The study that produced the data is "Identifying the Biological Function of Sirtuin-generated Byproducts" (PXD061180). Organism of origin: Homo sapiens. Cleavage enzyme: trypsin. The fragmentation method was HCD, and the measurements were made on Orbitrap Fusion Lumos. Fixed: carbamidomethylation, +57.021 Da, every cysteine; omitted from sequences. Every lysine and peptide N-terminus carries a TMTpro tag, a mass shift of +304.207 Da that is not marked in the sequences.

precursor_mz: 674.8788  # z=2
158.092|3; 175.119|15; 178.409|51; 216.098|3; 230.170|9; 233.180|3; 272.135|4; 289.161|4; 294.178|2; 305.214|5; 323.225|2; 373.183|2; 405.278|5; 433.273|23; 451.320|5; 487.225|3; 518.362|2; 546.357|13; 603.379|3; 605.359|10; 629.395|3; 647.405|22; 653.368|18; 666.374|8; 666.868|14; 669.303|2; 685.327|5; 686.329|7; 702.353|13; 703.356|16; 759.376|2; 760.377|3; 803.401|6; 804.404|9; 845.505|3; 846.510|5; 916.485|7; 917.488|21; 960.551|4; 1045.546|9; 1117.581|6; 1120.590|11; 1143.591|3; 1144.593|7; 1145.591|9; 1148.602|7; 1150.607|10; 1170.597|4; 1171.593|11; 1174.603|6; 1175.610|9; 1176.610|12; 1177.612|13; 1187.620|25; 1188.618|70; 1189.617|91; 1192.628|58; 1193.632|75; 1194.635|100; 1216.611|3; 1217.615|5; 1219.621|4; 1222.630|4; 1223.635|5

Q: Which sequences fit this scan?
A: QLTPTNTNR 99%

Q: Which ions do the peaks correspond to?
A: 158.09 = y1-NH3 | 175.12 = y1 | 272.14 = y2-NH3 | 289.16 = y2 | 305.21 = intact tag | 373.18 = y3-NH3 | 405.28 = a1 | 433.27 = b1 | 487.23 = y4-NH3 | 518.36 = a2 | 546.36 = b2 | 629.40 = b3-H2O | 647.41 = b3 | 685.33 = y6-NH3 | 702.35 = y6 | 803.40 = y7 | 845.51 = b5 | 916.49 = y8

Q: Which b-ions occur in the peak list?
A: b1, b2, b3 and b5.

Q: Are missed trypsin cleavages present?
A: It has none.

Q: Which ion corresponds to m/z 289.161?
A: mz=289.161; ion=y2; description=the last 2 residues (NR), charge 1+